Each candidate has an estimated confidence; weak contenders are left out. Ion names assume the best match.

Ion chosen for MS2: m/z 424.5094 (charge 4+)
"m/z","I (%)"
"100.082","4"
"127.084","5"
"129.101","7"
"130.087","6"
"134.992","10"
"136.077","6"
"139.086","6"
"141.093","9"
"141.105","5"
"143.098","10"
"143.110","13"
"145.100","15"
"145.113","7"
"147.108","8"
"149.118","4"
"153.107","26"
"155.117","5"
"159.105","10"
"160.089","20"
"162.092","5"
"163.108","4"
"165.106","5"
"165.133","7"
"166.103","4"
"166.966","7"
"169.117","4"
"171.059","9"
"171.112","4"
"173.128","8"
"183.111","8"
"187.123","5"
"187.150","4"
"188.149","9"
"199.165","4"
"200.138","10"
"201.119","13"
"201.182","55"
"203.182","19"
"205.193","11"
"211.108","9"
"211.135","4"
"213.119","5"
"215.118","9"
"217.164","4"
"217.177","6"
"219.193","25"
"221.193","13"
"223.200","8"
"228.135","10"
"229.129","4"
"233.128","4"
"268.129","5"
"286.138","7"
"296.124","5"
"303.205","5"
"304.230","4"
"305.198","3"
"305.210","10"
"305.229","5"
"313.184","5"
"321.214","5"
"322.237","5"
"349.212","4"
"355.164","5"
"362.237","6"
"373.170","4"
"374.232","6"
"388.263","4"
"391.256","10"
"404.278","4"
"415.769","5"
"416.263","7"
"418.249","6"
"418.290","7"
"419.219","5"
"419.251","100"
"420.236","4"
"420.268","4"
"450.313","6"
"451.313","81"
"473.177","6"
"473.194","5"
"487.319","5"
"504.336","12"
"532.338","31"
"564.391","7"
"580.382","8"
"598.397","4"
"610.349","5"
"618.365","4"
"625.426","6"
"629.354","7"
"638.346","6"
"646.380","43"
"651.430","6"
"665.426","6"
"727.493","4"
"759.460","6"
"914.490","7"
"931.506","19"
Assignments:
internal IGD 286.14
tag ion 305.21
internal GDIS 373.17
a1 391.26
b1 419.25
y1 451.31
a2 504.34
b2 532.34
y2 564.39
b3-17 629.35
b3 646.38
y3 651.43
b4 759.46
b6-17 914.49
b6 931.51
Rank 1: [iTRAQ8plex]-NINIGDISIK[iTRAQ8plex]
Estimated probability: 0.99
Competing matches: none
Formula: C61[13C]14H131N19[15N]2O22; Theoretical neutral mass: 1694.0188 Da; Precursor error: -6.1 ppm; Share of listed intensity explained: 35%; Cleavages seen: 8 of 9; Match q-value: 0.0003; Protein match: AP-3 complex subunit sigma-1 (Ap3s1, Q9DCR2); Location: 176-185; Measured neutral mass: 1694.008 Da

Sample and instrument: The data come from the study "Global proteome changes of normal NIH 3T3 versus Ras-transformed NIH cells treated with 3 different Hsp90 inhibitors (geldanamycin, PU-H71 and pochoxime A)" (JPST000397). The analysed material came from Mus musculus. Peptides were produced with trypsin as the protease. Run on TripleTOF 5600.